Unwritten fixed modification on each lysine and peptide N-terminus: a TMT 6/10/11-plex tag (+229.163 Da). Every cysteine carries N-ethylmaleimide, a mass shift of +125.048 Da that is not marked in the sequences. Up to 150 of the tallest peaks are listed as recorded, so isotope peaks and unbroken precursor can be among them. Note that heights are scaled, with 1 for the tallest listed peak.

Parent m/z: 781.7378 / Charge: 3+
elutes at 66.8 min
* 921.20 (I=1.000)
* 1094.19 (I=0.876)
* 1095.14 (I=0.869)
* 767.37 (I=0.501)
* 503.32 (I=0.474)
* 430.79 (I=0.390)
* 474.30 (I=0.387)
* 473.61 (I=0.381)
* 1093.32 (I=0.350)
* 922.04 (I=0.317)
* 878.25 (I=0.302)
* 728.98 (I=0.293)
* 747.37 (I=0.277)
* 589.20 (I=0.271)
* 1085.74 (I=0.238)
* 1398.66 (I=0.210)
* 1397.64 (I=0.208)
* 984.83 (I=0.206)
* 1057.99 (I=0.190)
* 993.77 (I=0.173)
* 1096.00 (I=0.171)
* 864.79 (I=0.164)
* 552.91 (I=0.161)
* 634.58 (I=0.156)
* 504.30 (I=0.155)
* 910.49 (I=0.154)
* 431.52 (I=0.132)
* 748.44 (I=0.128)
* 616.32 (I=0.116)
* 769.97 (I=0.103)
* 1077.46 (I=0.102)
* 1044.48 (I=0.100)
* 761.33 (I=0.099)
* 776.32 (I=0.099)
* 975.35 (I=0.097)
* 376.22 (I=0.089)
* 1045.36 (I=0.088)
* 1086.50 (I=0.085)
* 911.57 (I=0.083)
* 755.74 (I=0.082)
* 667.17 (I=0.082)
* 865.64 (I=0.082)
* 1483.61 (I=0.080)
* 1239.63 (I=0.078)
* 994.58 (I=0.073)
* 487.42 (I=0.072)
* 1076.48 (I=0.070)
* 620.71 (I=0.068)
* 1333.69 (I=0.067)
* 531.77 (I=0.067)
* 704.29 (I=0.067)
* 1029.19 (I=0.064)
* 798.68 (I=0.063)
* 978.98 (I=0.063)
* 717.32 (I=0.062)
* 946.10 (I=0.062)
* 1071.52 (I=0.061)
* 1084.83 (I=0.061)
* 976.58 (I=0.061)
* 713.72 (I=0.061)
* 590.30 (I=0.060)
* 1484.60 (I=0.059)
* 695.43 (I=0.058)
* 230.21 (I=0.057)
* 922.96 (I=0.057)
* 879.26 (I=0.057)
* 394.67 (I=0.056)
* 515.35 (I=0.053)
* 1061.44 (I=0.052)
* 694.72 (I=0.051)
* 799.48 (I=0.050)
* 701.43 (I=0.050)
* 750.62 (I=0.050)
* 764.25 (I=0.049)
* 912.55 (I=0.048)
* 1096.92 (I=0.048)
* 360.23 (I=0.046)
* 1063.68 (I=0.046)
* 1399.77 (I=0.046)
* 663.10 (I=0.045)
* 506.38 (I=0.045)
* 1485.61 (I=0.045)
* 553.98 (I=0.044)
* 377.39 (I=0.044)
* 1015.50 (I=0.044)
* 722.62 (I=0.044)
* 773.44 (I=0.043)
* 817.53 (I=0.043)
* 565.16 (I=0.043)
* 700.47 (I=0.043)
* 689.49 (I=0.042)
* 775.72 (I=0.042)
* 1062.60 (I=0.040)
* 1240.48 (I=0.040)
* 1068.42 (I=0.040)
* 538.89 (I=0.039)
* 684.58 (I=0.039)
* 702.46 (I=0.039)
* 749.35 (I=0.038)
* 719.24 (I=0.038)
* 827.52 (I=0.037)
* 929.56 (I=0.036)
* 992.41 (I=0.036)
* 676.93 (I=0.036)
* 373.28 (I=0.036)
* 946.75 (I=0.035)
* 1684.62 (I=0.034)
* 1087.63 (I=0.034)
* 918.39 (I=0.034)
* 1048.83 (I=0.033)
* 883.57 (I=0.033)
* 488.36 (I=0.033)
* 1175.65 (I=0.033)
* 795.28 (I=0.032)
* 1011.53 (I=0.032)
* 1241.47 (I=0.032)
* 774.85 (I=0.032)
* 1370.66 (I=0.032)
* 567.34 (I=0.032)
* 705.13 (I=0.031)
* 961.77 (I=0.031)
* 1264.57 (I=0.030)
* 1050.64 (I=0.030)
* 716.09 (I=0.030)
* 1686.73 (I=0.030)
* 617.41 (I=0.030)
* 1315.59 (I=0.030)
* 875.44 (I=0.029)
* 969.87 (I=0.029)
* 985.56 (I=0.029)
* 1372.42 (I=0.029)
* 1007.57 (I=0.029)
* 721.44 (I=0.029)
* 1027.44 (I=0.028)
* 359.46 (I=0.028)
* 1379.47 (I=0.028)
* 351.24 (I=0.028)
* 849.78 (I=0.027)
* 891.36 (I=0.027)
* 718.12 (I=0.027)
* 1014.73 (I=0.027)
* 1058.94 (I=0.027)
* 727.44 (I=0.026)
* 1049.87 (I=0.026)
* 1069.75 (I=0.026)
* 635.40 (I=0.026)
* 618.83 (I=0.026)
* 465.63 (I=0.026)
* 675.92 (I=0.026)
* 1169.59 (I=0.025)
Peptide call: GTDIMYTGTLDCWRK, 0.99
Modifications: only the fixed ones | Chemical formula: C98[13C]8H165N23[15N]2O30S2 | Calculated mass: 2342.1805 Da | Explained intensity: 28% | Bond coverage: 10 of 14 | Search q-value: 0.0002 | Protein: ADP/ATP translocase 2 (Slc25a5, P51881) | Protein positions: 246-260 | Species: Mus musculus | Residues the ladder does not order: G1-D3, C12-R14
Ion assignments: 376.22 = y1 | 473.61 = y4^2 | 1061.44 = y5 | 667.17 = y8^2 | 864.79 = y11^2 | 921.20 = y12^2 | 503.32 = b3 | 616.32 = b4 | 747.37 = b5 | 910.49 = b6 | 1011.53 = b7 | 1068.42 = b8 | 1169.59 = b9 | 1397.64 = b11 | 984.83 = b14^2 | 1044.48 = y5-NH3 | 975.35 = b14-H2O^2 | 504.30 = b3+i | 617.41 = b4+i | 748.44 = b5+i | 911.57 = b6+i | 1062.60 = y5+i | 1398.66 = b11+i

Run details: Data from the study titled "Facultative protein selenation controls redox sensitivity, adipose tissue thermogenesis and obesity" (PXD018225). Organism: Mus musculus. The digesting enzyme was trypsin. Run on LTQ Orbitrap Velos, fragmented with CID. Expect fragment mass errors of up to 0.5 m/z.